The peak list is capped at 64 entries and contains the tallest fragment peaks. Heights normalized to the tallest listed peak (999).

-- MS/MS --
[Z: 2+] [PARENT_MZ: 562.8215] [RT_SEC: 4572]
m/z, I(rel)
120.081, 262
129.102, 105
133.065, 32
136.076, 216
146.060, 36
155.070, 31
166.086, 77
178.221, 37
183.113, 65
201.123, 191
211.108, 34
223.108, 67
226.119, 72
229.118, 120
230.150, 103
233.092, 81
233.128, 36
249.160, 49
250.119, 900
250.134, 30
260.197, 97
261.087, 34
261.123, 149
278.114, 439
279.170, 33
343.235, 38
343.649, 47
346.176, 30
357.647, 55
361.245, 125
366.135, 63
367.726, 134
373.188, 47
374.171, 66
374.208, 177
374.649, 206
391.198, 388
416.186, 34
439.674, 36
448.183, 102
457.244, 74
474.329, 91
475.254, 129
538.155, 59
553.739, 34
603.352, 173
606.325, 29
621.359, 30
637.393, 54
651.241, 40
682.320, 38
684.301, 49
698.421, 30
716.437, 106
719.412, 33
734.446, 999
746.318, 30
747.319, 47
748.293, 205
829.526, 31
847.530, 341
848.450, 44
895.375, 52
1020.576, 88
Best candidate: NYIPYLTKL (prob. 99%)
Modifications: none | Theoretical neutral mass: 1123.6277 Da | Taxon: Homo sapiens | Residues the ladder does not order: N1-Y2, K8-L9
Marked peaks: imm. Y = 136.076; int(TK) = 230.150; int(PY-28) = 233.128; a2 = 250.119; y2 = 260.197; b2-17 = 261.087; int(PY) = 261.123; b2 = 278.114; y3-18 = 343.235; y3 = 361.245; y6(2+) = 367.726; b3-18 = 373.188; b3-17 = 374.171; int(YIP) = 374.208; b3 = 391.198; y4 = 474.329; int(PYLT) = 475.254; int(PYLTK) = 603.352; y5 = 637.393; y6-18 = 716.437; y6 = 734.446; y7-18 = 829.526; y7 = 847.530

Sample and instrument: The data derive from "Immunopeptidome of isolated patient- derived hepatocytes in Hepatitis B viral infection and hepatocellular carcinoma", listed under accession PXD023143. The sample under study is from Homo sapiens. Conditions of this sample: extract: HLA-I bound peptides (immunoprecipitation). The spectra come from peptides that were not subjected to protease digestion. Fragmentation by HCD; spectra measured on Orbitrap Fusion Lumos.